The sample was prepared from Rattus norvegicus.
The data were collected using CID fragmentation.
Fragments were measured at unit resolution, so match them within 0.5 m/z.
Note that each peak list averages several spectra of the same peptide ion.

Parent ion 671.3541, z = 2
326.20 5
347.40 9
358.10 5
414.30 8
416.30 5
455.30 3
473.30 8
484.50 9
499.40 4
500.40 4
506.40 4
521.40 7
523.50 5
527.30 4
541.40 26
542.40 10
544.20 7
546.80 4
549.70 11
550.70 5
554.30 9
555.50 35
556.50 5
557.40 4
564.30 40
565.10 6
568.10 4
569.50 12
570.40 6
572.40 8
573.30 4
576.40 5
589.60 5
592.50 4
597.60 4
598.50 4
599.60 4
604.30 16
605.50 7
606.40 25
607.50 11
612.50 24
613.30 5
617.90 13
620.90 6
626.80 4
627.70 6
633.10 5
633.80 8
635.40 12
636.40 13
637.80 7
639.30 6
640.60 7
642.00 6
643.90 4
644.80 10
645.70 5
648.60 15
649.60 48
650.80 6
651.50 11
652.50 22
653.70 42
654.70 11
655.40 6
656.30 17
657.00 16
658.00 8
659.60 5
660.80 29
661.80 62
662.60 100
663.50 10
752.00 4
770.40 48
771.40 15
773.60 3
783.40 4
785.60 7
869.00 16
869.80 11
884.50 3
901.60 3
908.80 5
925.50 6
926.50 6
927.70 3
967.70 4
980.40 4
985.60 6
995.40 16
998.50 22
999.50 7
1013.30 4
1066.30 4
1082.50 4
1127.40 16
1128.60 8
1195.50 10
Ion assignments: [(347.40, "y3 +SLK"), (541.40, "y5 +GH"), (770.40, "y7 +TQ"), (998.50, "y9 +EV"), (1127.40, "y10 +E"), (564.30, "y10++"), (473.30, "b4"), (572.40, "b5 +V"), (995.40, "b9"), (1082.50, "b10 +S"), (1195.50, "b11 +L"), (980.40, "y9-H2O"), (555.50, "y10-H2O++"), (455.30, "b4-H2O"), (554.30, "b5-H2O"), (655.40, "b6-H2O"), (783.40, "b7-H2O"), (544.20, "a5"), (662.60, "parent-H2O++"), (542.40, "y5 isotope"), (771.40, "y7 isotope"), (999.50, "y9 isotope"), (1128.60, "y10 isotope")]
Matches:
1) TLEEVTQGHSLK - 99%
Modifications: none | Calculated monoisotopic mass: 1340.6936 Da | Explained intensity: 36% | From protein: Sodium/nucleoside cotransporter 2 (Slc28a2, Q62773) | Protein's organism: Rattus norvegicus | Order not shown by the fragments: T1-L2, T6-Q7, G8-H9